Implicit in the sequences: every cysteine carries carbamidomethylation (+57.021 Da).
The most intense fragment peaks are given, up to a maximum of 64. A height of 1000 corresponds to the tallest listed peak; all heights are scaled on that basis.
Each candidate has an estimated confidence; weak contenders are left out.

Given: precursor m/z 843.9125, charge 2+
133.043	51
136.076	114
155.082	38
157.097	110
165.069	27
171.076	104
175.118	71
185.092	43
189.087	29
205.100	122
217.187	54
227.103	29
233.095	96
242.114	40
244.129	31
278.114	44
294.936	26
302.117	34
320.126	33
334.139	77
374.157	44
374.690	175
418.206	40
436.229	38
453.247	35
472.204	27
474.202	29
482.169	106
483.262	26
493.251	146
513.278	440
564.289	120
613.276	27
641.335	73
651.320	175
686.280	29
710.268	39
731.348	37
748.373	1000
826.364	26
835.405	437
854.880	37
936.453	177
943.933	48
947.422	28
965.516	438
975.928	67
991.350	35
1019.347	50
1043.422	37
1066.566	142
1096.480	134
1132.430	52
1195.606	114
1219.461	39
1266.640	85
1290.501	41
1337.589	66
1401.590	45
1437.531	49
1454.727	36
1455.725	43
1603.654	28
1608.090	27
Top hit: TMSTAETPNLQPGPSR (confidence 99%)
Monoisotopic mass: 1685.8043 Da; Backbone bonds with an ion: 9 of 15; Neutral mass: 1685.810 Da; Residues whose order the peaks leave open: T1-M2, P8-L10, P12-S15
Fragment annotation:
133.043	51 [n/a]
136.076	114 [n/a]
155.082	38 [n/a]
157.097	110 [n/a]
165.069	27 [n/a]
171.076	104 [n/a]
175.118	71 [y1]
185.092	43 [n/a]
189.087	29 [n/a]
205.100	122 [a2]
217.187	54 [n/a]
227.103	29 [n/a]
233.095	96 [b2]
242.114	40 [internal-GPS]
244.129	31 [n/a]
278.114	44 [n/a]
294.936	26 [n/a]
302.117	34 [b3-H2O]
320.126	33 [b3]
334.139	77 [n/a]
374.157	44 [n/a]
374.690	175 [n/a]
418.206	40 [n/a]
436.229	38 [n/a]
453.247	35 [internal-PNLQ]
472.204	27 [n/a]
474.202	29 [b5-H2O]
482.169	106 [n/a]
483.262	26 [y9++]
493.251	146 [n/a]
513.278	440 [y5]
564.289	120 [n/a]
613.276	27 [n/a]
641.335	73 [y6]
651.320	175 [n/a]
686.280	29 [n/a]
710.268	39 [n/a]
731.348	37 [n/a]
748.373	1000 [n/a]
826.364	26 [n/a]
835.405	437 [n/a]
854.880	37 [n/a]
936.453	177 [n/a]
943.933	48 [n/a]
947.422	28 [n/a]
965.516	438 [y9]
975.928	67 [n/a]
991.350	35 [n/a]
1019.347	50 [n/a]
1043.422	37 [n/a]
1066.566	142 [y10]
1096.480	134 [n/a]
1132.430	52 [n/a]
1195.606	114 [y11]
1219.461	39 [n/a]
1266.640	85 [y12]
1290.501	41 [n/a]
1337.589	66 [n/a]
1401.590	45 [n/a]
1437.531	49 [n/a]
1454.727	36 [y14]
1455.725	43 [y14 13C]
1603.654	28 [n/a]
1608.090	27 [n/a]

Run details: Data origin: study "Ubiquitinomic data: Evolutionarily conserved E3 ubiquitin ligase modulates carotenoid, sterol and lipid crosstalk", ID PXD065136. Sample species: Phaffia rhodozyma. The sample: strain: CBS 6938; genotype: wild type; material: cells; time: 12 h culture; extract: K-ε-GG ubiquitin remnant peptide enrichment. The digesting enzyme was trypsin. Run on Q Exactive HF-X, fragmented with HCD.